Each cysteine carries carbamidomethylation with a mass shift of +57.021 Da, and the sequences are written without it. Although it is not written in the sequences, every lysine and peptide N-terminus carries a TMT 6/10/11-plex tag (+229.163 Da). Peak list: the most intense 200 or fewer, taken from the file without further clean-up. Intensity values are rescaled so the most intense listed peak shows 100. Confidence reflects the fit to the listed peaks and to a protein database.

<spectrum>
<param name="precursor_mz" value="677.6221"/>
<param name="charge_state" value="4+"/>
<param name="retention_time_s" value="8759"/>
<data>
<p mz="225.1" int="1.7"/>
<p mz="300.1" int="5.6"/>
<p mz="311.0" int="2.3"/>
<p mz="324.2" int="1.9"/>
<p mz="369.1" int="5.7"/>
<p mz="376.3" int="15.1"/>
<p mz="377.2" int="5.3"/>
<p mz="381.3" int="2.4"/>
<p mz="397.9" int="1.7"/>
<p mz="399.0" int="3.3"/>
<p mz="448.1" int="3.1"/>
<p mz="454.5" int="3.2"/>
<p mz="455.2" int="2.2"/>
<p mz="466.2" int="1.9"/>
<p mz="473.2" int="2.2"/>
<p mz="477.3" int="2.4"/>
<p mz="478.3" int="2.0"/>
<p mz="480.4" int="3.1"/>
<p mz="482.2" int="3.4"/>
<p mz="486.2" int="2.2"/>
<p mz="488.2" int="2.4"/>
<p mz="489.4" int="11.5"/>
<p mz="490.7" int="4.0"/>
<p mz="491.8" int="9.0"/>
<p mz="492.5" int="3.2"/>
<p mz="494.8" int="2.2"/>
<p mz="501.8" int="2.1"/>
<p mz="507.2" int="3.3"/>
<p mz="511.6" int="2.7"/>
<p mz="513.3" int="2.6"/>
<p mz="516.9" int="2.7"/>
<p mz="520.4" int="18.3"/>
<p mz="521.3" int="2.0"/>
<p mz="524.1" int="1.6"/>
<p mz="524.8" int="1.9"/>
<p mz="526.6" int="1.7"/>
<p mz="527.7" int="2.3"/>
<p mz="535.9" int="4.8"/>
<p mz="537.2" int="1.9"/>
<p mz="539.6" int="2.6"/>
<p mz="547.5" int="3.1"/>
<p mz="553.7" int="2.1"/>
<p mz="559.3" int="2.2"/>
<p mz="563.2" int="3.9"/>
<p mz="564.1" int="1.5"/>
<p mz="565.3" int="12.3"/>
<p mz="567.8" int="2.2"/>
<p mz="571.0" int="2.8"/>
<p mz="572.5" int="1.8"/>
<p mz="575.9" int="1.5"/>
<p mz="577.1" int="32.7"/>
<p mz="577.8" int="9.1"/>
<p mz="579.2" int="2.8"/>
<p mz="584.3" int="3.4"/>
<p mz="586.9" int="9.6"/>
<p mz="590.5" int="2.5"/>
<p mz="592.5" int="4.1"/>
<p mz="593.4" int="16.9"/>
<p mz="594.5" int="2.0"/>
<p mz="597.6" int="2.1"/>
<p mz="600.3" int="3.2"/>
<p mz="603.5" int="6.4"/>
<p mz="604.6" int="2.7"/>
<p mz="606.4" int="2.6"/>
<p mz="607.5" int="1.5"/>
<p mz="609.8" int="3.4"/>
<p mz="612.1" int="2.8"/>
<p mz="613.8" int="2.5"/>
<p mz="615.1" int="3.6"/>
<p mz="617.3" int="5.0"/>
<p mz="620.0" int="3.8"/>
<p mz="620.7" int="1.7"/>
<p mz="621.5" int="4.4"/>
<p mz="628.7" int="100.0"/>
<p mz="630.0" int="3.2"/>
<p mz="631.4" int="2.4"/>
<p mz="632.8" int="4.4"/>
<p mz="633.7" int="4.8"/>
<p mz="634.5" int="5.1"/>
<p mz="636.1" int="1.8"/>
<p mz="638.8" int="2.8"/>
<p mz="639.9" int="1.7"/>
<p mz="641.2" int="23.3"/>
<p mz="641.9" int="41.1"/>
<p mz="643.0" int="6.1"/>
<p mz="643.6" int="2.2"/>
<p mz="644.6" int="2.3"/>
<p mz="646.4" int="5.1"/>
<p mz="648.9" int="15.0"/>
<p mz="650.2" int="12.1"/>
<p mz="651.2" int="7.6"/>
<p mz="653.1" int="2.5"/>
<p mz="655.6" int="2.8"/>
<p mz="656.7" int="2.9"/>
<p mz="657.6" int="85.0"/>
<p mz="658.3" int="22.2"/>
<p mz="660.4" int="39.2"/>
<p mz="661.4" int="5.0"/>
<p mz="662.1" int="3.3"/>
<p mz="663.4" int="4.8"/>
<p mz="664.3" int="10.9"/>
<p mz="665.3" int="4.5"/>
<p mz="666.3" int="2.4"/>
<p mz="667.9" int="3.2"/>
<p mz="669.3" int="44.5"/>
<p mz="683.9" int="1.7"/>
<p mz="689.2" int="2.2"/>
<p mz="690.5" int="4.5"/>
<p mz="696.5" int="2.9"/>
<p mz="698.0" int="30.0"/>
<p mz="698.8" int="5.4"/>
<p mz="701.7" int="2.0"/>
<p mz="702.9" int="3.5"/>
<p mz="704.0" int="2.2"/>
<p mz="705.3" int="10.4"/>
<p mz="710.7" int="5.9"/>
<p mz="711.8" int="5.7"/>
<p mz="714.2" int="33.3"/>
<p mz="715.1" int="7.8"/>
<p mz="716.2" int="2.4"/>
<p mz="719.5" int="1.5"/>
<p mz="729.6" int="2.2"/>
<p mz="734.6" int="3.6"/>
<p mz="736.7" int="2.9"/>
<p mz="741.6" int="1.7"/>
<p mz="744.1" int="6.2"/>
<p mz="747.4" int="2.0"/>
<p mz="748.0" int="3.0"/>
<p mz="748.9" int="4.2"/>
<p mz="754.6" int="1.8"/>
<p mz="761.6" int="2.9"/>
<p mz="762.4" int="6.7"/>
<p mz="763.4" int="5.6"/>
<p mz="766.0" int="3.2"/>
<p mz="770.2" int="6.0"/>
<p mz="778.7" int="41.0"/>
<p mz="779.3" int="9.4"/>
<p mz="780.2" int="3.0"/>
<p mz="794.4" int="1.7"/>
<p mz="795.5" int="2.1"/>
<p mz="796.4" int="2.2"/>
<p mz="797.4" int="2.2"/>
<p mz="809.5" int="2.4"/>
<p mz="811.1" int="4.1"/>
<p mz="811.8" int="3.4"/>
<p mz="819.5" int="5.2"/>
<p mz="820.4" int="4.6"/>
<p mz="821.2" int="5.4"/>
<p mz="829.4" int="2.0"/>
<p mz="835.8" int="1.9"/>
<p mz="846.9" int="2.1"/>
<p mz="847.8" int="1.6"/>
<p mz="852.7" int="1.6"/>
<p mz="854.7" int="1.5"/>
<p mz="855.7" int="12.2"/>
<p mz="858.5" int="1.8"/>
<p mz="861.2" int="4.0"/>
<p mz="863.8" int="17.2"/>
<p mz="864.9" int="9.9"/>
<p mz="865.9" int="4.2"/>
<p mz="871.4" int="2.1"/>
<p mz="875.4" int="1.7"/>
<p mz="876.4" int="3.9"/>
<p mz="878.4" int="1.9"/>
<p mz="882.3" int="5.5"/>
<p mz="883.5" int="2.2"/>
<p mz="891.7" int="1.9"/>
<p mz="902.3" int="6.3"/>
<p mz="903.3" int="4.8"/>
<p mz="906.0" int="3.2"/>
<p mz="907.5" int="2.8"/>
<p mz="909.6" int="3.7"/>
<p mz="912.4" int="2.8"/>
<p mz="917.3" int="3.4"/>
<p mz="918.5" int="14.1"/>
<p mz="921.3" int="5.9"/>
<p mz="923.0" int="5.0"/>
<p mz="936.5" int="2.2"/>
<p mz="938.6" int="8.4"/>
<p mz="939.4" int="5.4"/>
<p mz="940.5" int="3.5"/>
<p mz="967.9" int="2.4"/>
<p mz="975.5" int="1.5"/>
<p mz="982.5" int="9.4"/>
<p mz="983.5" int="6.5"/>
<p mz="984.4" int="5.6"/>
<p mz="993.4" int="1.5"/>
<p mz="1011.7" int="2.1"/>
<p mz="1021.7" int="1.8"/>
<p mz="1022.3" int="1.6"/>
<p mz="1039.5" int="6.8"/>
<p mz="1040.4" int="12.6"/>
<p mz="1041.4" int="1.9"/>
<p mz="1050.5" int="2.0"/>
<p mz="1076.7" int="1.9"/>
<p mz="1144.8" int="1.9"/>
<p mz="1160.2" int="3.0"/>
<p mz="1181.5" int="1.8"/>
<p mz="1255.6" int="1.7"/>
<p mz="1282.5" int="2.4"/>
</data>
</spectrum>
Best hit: QQFEGYGLEIPDILNASNLK - confident
PTMs: only the fixed ones
Calculated mass: 2706.4634 Da
Mass error: -1.5 ppm
Cleavages seen: 10 of 19
Taxon: Homo sapiens
Precursor neutral mass: 2706.459 Da
Order taken from the database: Q1-E4, G5-Y6, P11-A16
Interpreted peaks: 657.6 -> y10(2+); 778.7 -> y12(2+); 714.2 -> y11(2+); 577.1 -> b8(2+); 698.0 -> b10(2+); 520.4 -> b7(2+); 863.8 -> y14(2+); 376.3 -> y1; 489.4 -> y2; 982.5 -> b6; 491.8 -> b6(2+); 1039.5 -> b7; 762.4 -> b4; 983.5 -> b6 13C; 603.5 -> y3; 377.2 -> y1 13C; 690.5 -> y4; 604.6 -> y3 13C

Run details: Taxonomy: Homo sapiens. Conditions of this sample: fraction: 17. Proteins were cut into peptides with trypsin. The instrument in this experiment was Orbitrap Fusion Lumos; ions were fragmented by CID. Fragment m/z values are accurate only to about 0.5.